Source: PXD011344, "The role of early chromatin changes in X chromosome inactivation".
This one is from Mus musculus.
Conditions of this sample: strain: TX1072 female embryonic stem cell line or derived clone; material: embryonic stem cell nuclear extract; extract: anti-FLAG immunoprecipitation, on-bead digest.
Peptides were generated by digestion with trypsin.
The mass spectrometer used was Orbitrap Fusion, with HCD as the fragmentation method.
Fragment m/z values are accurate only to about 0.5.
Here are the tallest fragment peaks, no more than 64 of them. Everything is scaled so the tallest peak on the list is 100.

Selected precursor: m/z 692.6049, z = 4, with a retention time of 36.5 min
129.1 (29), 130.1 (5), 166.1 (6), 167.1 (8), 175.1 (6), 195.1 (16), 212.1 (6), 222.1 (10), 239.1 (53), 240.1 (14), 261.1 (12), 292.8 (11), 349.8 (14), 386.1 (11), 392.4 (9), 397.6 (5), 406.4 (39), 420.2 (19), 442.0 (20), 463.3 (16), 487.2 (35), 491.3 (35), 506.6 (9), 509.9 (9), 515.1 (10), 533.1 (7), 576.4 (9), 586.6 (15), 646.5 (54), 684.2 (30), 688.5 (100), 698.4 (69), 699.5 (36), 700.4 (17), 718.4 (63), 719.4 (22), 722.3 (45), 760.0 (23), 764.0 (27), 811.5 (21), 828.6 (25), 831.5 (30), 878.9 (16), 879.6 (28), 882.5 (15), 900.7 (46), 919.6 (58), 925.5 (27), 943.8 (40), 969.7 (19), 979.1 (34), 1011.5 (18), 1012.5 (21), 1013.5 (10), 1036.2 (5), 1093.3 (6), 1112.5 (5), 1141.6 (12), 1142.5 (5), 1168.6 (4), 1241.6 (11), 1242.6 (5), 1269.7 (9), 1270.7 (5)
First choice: RTASAPNLAETEKETAEHLNLAGTSR - 99%
Modifications: none
Chemical formula: C114H191N37O43
Monoisotopic mass: 2766.3896 Da
Bond coverage: 17 of 25
Protein match: Liprin-beta-1 (Ppfibp1, Q8C8U0)
Protein positions: 497-522
Species: Mus musculus
Neutral mass: 2766.390 Da
Residues whose order the peaks leave open: R1-A5, K13-E14, A16-E17, G23-S25
Ions assigned: 129.1 [a(1)] | 175.1 [y(1)] | 292.8 [b(6)^2] | 349.8 [b(7)^2] | 406.4 [b(8)^2] | 420.2 [y(4)] | 442.0 [b(9)^2] | 487.2 [b(5)] | 491.3 [y(5)] | 506.6 [b(10)^2] | 509.9 [y(14)^3] | 586.6 [y(16)^3] | 646.5 [b(18)^3] | 684.2 [b(19)^3] | 698.4 [b(7)] | 699.5 [b(7) isotope] | 718.4 [y(7)] | 719.4 [y(7) isotope] | 722.3 [b(20)^3] | 760.0 [b(21)^3] | 764.0 [y(14)^2] | 811.5 [b(8)] | 828.6 [y(15)^2] | 831.5 [y(8)] | 878.9 [y(16)^2] | 882.5 [b(9)] | 900.7 [b(17)^2] | 943.8 [y(17)^2] | 979.1 [y(18)^2] | 1011.5 [b(10)] | 1112.5 [b(11)] | 1168.6 [y(11)] | 1241.6 [b(12)] | 1242.6 [b(12) isotope] | 1269.7 [y(12)] | 1270.7 [y(12) isotope]